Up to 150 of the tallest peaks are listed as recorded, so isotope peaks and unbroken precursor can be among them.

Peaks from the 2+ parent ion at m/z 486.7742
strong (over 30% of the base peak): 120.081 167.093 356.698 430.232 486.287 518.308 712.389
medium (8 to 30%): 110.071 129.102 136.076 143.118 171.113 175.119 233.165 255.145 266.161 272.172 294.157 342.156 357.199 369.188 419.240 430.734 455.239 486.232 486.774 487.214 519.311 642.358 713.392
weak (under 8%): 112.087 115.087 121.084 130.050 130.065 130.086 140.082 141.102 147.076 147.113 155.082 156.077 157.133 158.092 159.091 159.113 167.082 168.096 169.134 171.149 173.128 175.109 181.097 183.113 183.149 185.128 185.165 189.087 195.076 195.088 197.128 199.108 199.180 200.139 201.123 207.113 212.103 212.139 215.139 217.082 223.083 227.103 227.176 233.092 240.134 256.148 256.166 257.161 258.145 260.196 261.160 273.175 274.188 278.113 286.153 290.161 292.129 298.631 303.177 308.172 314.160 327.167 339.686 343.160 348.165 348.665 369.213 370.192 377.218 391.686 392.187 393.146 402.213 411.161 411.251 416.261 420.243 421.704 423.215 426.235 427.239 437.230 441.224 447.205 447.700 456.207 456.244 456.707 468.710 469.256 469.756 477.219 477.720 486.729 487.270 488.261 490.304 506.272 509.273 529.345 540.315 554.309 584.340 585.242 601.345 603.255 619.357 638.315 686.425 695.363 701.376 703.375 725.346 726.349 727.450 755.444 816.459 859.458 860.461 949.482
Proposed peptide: LFH[Carbamidomethyl]VFPR
Confidence: 0.90
Modified residues: carbamidomethylation on H3
Molecular formula: C48H69N13O9
Matched intensity: 53%
Cleavages seen: 6 of 6
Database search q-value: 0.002
Order not shown by the fragments: none
Fragment ions:
356.698: y5^2
518.308: y4
120.081: immonium F
712.389: y5
430.232: y6^2
419.240: y3
357.199: y5^2 M+1
175.119: y1
486.774: precursor^2
255.145: y2-NH3
233.165: a2
272.172: y2
455.239: b3
342.156: int. FH[Carbamidomethyl]
519.311: y4 M+1
110.071: immonium H
294.157: int. H[Carbamidomethyl]V
713.392: y5 M+1
430.734: y6^2 M+1
266.161: int. H[Carbamidomethyl]V-CO
441.224: int. FH[Carbamidomethyl]V
112.087: immonium R-NH3
437.230: b3-H2O
859.458: y6
256.148: y2-NH3 M+1
121.084: immonium F M+1
420.243: y3 M+1
554.309: b4
158.092: y1-NH3
402.213: y3-NH3
456.244: b3 M+1
701.376: b5
314.160: int. FH[Carbamidomethyl]-CO
261.160: b2
273.175: y2 M+1
860.461: y6 M+1
695.363: y5-NH3
343.160: int. FH[Carbamidomethyl] M+1

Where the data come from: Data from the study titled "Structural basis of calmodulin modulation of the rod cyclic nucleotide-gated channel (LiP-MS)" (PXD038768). organism=Bos taurus. Recorded for this sample: material: rod outer segment membranes. Enzyme: trypsin. Mass spectrometer Orbitrap Exploris 480, fragmentation HCD.